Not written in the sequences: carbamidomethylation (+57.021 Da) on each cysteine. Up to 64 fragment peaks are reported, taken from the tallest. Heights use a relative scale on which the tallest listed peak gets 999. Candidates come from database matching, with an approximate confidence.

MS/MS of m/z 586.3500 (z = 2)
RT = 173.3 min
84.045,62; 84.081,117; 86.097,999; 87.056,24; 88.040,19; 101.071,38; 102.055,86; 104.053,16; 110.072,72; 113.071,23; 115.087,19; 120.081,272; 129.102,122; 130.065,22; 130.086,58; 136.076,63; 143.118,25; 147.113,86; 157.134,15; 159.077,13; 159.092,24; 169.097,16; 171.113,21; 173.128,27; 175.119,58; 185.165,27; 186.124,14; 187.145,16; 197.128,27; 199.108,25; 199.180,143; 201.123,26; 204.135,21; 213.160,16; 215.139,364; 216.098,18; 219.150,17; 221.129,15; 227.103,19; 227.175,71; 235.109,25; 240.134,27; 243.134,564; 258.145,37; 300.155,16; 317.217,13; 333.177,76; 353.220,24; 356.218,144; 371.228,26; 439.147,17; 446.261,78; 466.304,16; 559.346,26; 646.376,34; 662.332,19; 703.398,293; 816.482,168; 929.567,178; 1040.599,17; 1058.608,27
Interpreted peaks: {"immonium E-H2O": 84.045, "immonium K-NH3": 84.081, "immonium L/I": 86.097, "immonium E": 102.055, "y1-H2O": 129.102, "y1-NH3": 130.086, "LG-CO internal": 143.118, "y1": 147.113, "LG internal": 171.113, "SI-CO internal": 173.128, "LL-CO internal": 199.180, "SI internal": 201.123, "a2": 215.139, "LL internal": 227.175, "b2": 243.134, "y2-H2O": 258.145, "IGE internal": 300.155, "y3": 333.177, "b3": 356.218, "LLGS internal": 371.228, "y4": 446.261, "y5": 559.346, "y6": 646.376, "y7": 703.398, "y8": 816.482, "y9": 929.567, "y10-H2O": 1040.599, "y10": 1058.608}
Best candidate: LELLGSIIGEK (confidence 99%)
Modifications: none
Theoretical neutral mass: 1170.6860 Da
Backbone bonds with an ion: 9 of 10
Organism: Taeniopygia guttata
Order taken from the database: G9-E10

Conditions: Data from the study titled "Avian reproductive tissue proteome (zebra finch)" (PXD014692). Taxonomy: Taeniopygia guttata. Recorded for this sample: run type: fraction series; extract: RIPA buffer protein extract, SDS-PAGE in-gel tryptic digest. Digestion: trypsin. Fragment spectra were generated by HCD and measured on Q Exactive.